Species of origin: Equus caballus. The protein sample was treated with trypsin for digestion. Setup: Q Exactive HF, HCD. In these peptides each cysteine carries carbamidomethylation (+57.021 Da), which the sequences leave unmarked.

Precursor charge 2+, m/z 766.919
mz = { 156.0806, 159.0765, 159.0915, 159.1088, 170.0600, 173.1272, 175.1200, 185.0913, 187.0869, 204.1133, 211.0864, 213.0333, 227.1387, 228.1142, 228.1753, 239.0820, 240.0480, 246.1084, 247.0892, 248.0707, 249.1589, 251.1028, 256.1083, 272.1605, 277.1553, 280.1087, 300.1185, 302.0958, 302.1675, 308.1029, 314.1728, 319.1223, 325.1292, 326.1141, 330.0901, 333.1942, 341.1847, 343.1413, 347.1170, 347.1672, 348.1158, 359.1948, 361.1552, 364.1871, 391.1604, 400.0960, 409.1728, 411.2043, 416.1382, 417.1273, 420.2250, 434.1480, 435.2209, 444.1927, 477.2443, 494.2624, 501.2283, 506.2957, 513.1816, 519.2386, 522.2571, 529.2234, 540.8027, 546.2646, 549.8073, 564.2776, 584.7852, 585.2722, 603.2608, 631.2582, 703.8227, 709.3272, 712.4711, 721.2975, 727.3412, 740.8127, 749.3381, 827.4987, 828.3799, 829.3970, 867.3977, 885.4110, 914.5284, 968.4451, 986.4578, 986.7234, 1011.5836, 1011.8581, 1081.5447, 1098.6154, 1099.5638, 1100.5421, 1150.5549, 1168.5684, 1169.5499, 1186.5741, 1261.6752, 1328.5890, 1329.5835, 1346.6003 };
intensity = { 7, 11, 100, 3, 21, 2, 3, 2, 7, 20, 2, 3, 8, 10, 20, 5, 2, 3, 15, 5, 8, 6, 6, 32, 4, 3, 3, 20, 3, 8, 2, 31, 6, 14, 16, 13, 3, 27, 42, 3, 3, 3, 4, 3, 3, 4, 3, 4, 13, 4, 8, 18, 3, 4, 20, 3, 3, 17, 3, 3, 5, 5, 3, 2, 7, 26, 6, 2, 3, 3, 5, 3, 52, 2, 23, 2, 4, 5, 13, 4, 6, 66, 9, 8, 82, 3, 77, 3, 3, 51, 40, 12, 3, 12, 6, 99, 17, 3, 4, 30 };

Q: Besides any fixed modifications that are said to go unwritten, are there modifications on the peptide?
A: No.

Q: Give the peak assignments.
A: 159.0765 b2 | 175.1200 y1 | 272.1605 b3 | 300.1185 internal PSD | 364.1871 internal LYS | 435.2209 b4 | 494.2624 a5 | 506.2957 y9²⁺ | 522.2571 b5 | 540.8027 y10-H2O²⁺ | 549.8073 y10²⁺ | 712.4711 y6 | 827.4987 y7 | 914.5284 y8 | 1011.5836 y9 | 1098.6154 y10 | 1261.6752 y11

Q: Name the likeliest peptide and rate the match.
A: SALYSPSDPLTLLR, near certain, 99%
Likely also present: WCSLTGTYSGSWK, charge 2, m/z 766.85; its peaks: 333.1942 y2 | 347.1170 b2 | 420.2250 y3 | 434.1480 b3 | 477.2443 y4 | 564.2776 y5 | 727.3412 y6 | 885.4110 y8 | 986.4578 y9 | 1186.5741 y11 | 1346.6003 y12